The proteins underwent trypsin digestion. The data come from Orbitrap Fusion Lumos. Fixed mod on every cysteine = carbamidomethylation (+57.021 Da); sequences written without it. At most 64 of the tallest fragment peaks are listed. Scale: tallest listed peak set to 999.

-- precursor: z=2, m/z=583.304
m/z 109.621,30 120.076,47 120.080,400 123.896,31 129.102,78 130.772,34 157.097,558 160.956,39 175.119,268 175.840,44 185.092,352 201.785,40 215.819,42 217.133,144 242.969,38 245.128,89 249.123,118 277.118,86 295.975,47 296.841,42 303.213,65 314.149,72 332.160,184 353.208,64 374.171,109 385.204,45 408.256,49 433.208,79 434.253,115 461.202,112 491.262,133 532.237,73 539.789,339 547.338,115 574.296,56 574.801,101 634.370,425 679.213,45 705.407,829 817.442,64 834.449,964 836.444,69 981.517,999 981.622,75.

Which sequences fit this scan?
SPFEASIMKR
Match confidence: 0.99

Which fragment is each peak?
175.119 y1; 303.213 y2; 434.253 y3; 547.338 y4; 634.370 y5; 705.407 y6; 353.208 y6²⁺; 834.449 y7; 981.517 y8; 491.262 y8²⁺; 539.789 y9²⁺; 185.092 b2; 332.160 b3; 461.202 b4; 532.237 b5; 314.149 b3-H2O; 157.097 a2; 433.208 a4; 574.296 prec-H2O²⁺; 217.133 int PF-CO; 245.128 int PF; 249.123 int FE-CO; 277.118 int FE; 374.171 int PFE; 120.080 imm. F

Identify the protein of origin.
tRNA (guanine-N(1)-)-methyltransferase (trmD, A5FHV7), residues 15 to 24.

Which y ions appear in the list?
y1, y2, y3, y4, y5, y6, y7, y8 and y9.